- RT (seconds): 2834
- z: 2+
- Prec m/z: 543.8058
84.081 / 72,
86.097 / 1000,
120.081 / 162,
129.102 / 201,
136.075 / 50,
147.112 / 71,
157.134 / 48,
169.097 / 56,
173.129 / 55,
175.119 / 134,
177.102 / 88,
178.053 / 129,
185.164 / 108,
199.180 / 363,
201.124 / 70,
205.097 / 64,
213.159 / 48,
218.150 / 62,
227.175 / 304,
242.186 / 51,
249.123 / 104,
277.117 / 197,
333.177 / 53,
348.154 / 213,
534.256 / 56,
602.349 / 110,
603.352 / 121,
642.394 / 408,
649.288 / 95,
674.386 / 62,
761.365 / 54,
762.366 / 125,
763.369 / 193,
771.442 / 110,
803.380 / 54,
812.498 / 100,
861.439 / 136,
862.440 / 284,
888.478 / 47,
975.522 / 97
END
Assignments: 84.081 immonium K-NH3; 86.097 immonium L/I; 129.102 y1-H2O; 147.112 y1; 199.180 a2; 201.124 y2-NH3; 218.150 y2; 227.175 b2; 333.177 y3; 761.365 y7
Peptide: LLVLDAEDAK
Probability: 0.99
Modified residues: none; Monoisotopic mass: 1085.5968 Da; Intensity explained: 39%; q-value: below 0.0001; Precursor neutral mass: 1085.597 Da; Stretches of unproven order: L4-E7

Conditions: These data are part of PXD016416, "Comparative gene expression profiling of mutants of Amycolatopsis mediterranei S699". The sample comes from Amycolatopsis mediterranei S699. Recorded for this sample: material: cells. The enzyme used for digestion was trypsin. Acquisition instrument: Q Exactive.